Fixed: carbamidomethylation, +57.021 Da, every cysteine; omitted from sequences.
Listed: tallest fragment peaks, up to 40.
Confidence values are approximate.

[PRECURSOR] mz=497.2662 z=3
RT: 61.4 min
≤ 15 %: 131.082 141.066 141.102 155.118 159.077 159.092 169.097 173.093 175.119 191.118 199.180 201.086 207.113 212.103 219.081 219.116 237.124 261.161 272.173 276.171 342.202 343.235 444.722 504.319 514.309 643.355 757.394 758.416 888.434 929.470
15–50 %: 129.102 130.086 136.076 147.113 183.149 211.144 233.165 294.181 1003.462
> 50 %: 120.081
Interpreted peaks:
| m/z | ion |
|---|---|
| 120.081 | imm(F) |
| 175.119 | y1 |
| 233.165 | a2 |
| 261.161 | b2 |
| 272.173 | y2 |
| 342.202 | internal-LID |
| 444.722 | y7²⁺ |
| 514.309 | y4 |
| 643.355 | y5 |
| 757.394 | y6 |
| 888.434 | y7 |
| 1003.462 | y8 |
Leading candidate: IFLIDMNEKNPR (confidence 0.99)
Elemental formula: C66H108N18O19S
Monoisotopic mass: 1488.7759 Da
Precursor mass error: +0.6 ppm
Share of listed intensity explained: 39%
Backbone bonds with an ion: 8 of 11
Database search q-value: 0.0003
Observed mass: 1488.777 Da
Order taken from the database: I1-F2, K9-N10

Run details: Digestion: trypsin. Spectra were acquired by HCD fragmentation; the instrument was Q Exactive.